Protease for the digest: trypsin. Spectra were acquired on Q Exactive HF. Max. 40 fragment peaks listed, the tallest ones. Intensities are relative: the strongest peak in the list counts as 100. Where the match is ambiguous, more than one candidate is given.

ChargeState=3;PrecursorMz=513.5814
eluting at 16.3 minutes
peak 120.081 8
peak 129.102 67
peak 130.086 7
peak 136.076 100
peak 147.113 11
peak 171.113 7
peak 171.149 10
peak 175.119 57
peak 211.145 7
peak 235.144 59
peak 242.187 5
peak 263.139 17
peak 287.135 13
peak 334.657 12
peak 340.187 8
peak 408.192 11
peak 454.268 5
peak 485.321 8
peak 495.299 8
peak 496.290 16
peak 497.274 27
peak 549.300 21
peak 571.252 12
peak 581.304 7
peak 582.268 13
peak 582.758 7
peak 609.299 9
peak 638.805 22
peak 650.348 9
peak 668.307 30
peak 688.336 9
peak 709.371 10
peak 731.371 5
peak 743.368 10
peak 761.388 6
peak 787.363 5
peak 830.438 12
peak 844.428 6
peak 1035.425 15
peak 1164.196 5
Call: YVLKDDHPYC(cam)TK
Confidence in the match: near certain
Next best: none close
Chemical formula: C69H103N17O21S
Monoisotopic mass: 1537.7235 Da
Precursor error: -0.7 ppm
Bond coverage: 8 of 11
Observed mass: 1537.722 Da
Matched peaks:
136.076	imm Y
129.102	y1-H2O
235.144	a2
668.307	y5
638.805	y10++
263.139	b2
1035.425	y8
582.268	y9++
571.252	y4
334.657	y5++
147.113	y1
408.192	y3
688.336	y11++
130.086	y1-NH3
787.363	y6-H2O
242.187	internal LK